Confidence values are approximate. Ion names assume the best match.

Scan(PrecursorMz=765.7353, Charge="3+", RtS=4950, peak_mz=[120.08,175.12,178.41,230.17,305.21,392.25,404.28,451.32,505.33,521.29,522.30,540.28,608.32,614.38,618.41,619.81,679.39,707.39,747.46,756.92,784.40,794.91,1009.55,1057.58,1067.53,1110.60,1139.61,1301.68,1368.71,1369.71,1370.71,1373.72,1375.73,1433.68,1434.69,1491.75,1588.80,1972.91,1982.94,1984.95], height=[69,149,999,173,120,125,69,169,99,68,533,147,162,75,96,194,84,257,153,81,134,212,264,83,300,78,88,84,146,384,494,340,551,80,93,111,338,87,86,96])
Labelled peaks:
y1 451.32
y2 614.38
y5 1057.58
y9 1491.75
y10 1588.80
y10²⁺ 794.91
b1 392.25
b2 521.29
b3 608.32
b4 707.39
a4 679.39
intact tag 305.21
What it could be:
1) (tmtpro)-SESVPPVTDWAWYK(tmtpro) with a sodium ion in place of a proton (+21.982 Da); the site is not settled 0.90

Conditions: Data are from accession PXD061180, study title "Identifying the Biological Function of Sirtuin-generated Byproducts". The sample originates from Homo sapiens. The proteins underwent trypsin digestion. How were the spectra acquired? On Orbitrap Fusion Lumos, using HCD.